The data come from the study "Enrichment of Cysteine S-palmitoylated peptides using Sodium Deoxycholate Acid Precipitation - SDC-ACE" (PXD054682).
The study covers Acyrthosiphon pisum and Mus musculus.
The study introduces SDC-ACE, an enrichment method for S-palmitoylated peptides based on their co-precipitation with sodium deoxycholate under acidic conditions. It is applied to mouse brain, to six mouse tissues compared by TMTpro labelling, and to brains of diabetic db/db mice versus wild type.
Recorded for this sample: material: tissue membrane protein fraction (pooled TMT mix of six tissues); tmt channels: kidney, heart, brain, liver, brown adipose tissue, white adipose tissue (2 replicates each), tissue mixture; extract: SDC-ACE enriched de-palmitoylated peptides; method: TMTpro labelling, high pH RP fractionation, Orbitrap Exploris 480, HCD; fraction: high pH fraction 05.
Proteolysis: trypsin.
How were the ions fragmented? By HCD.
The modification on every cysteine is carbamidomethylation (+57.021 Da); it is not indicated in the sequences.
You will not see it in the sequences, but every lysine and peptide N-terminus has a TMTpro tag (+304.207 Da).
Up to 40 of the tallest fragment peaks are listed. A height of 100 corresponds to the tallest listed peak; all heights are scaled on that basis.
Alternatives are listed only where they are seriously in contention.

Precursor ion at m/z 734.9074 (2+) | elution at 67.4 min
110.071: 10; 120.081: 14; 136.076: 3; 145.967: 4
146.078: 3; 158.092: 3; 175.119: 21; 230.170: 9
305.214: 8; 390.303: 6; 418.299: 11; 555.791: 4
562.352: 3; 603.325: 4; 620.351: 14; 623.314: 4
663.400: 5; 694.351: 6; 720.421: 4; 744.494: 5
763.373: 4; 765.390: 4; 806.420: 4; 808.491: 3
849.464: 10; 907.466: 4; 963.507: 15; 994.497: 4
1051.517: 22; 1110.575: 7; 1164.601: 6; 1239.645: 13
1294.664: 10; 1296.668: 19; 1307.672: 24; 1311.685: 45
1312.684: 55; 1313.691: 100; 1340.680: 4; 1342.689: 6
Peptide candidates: {"LGSTGENFLAR": "almost certain"}
Modifications: only the fixed ones; Chemical formula: C58[13C]7H106N16[15N]2O20; Theoretical neutral mass: 1467.8006 Da; Intensity explained: 32%; Cleavages seen: 9 of 10; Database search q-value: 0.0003; Protein match: Alpha-methylacyl-CoA racemase (Amacr, O09174); Position in protein: 37-47; Taxon: Mus musculus; Order not shown by the fragments: L9-A10
Identified fragments:
m/z 1051.517: y10
m/z 175.119: y1
m/z 963.507: b7
m/z 620.351: y5
m/z 120.081: immonium F
m/z 418.299: b1
m/z 849.464: b6
m/z 305.214: tag ion
m/z 1110.575: b8
m/z 390.303: a1
m/z 663.400: b4
m/z 907.466: y8
m/z 720.421: b5
m/z 603.325: y5-NH3
m/z 994.497: y9
m/z 806.420: y7
m/z 562.352: b3
m/z 158.092: y1-NH3